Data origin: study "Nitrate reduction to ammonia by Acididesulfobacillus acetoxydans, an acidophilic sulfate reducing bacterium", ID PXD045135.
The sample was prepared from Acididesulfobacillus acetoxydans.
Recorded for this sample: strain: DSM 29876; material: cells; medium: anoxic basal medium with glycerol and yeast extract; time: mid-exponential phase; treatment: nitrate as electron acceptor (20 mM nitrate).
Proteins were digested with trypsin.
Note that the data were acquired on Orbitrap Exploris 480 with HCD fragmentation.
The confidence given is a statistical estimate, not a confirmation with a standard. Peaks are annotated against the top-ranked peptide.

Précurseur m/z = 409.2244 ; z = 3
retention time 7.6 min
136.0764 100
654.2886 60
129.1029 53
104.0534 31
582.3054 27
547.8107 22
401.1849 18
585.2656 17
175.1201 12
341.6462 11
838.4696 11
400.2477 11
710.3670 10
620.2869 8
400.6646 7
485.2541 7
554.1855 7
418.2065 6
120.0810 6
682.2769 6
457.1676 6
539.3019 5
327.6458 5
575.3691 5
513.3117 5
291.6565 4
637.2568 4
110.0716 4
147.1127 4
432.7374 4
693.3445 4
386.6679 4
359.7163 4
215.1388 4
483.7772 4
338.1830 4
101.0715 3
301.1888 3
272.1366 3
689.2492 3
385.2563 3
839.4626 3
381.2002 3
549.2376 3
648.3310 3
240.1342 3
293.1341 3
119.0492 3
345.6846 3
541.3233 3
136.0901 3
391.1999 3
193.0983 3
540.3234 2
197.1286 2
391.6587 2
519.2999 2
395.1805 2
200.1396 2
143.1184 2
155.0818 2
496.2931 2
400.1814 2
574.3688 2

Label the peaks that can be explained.
175.1201 -> y1 +R | 338.1830 -> y2 +Y | 485.2541 -> y3 +F | 582.3054 -> y4 +P | 291.6565 -> y4++ | 710.3670 -> y5 +Q | 838.4696 -> y6 +K | 483.7772 -> y7++ +K | 519.2999 -> y8++ +A | 547.8107 -> y9++ +G | 693.3445 -> y5-NH3 | 539.3019 -> y9-NH3++ | 200.1396 -> internal AK | 385.2563 -> internal KKQ | 101.0715 -> imm(Q) | 104.0534 -> imm(M) | 120.0810 -> imm(F) | 136.0764 -> imm(Y)

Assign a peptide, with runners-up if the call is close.
MGAKKQPFYR (confidence 99%)